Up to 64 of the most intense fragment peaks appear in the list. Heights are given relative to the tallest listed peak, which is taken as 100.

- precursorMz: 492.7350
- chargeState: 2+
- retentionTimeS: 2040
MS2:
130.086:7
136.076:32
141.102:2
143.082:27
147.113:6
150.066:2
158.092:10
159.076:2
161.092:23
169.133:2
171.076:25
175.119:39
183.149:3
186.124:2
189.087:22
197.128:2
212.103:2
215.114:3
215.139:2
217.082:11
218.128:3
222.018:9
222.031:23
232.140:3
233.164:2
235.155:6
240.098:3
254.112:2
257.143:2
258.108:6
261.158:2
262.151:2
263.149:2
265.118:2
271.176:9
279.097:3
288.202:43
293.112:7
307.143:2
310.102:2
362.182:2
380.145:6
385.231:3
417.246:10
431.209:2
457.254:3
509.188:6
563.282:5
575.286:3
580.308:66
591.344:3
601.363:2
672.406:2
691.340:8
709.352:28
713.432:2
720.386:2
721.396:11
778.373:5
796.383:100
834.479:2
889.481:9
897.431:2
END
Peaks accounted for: 136.076 [imm. Y] | 158.092 [y1-NH3] | 161.092 [a2] | 171.076 [b2-H2O] | 175.119 [y1] | 189.087 [b2] | 217.082 [internal SE] | 258.108 [b3-H2O] | 265.118 [internal EY-CO] | 271.176 [y2-NH3] | 288.202 [y2] | 293.112 [internal EY] | 380.145 [internal SEY] | 417.246 [y3] | 509.188 [internal SEYE] | 563.282 [y4-NH3] | 580.308 [y4] | 691.340 [y5-H2O] | 709.352 [y5] | 778.373 [y6-H2O] | 796.383 [y6] | 897.431 [y7]
Candidates, best first:
1. STSEYEIR | 99%
Formula: C41H65N11O17 | Monoisotopic mass: 983.4560 Da | Precursor mass error: -0.6 ppm | Share of listed intensity explained: 73% | Bond coverage: 7 of 7 | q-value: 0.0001 | Protein match: Heme-binding-like protein At3g10130, chloroplastic (KK1_024055, A0A151TKY0) | Position in protein: 20-27 | Taxon: Cajanus cajan | Residues whose order the peaks leave open: none

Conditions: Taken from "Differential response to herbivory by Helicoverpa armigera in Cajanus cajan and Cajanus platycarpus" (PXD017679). Sample from Cajanus cajan. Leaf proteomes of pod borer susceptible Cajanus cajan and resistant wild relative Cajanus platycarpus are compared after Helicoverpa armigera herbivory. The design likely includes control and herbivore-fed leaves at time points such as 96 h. Experimental condition: material: leaf. The digesting enzyme was trypsin. Run on Q Exactive HF.